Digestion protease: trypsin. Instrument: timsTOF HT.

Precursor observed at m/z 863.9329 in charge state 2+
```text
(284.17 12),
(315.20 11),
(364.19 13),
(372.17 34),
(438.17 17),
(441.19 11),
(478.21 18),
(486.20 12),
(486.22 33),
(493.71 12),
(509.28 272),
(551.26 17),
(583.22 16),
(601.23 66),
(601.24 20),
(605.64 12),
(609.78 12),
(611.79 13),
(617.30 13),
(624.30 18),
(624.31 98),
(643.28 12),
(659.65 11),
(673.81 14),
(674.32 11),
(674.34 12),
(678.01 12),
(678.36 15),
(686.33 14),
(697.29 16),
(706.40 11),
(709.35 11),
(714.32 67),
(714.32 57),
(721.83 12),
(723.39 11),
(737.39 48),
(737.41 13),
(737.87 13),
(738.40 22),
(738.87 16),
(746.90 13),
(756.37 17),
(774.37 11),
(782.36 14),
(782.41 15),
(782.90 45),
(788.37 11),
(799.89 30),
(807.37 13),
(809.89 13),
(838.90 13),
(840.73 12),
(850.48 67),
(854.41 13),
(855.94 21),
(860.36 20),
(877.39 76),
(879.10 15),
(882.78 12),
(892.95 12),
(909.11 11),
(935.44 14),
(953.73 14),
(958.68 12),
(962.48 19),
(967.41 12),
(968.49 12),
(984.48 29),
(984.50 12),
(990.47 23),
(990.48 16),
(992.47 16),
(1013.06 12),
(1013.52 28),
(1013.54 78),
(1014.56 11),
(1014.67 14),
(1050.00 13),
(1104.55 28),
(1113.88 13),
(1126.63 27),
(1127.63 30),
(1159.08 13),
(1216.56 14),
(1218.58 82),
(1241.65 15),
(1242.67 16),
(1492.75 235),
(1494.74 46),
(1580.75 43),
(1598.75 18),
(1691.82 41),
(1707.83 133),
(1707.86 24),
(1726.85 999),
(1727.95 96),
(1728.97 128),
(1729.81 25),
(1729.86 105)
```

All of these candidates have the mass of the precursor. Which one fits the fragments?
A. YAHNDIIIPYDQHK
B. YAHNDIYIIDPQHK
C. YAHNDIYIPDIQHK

Answer B: YAHNDIYIIDPQHK.

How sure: high
Interpreted peaks:
y_2 284.17
b_3 372.17
internal-AHND 438.17
b_4 486.20
y_4 509.28
b_5-H2O 583.22
b_5 601.23
y_5 624.31
y_11^2 678.36
a_6 686.33
b_6-NH3 697.29
b_6 714.32
y_6 737.39
y_12-H2O^2 737.87
b_13-NH3^2 782.36
y_13^2 782.41
y_7 850.48
b_7-NH3 860.36
b_7 877.39
b_8 990.47
y_8 1013.54
y_9 1126.63
y_9 isotope 1127.63
b_10 1218.58
y_10 1241.65
y_12 1492.75
b_13 1580.75
precursor 1726.85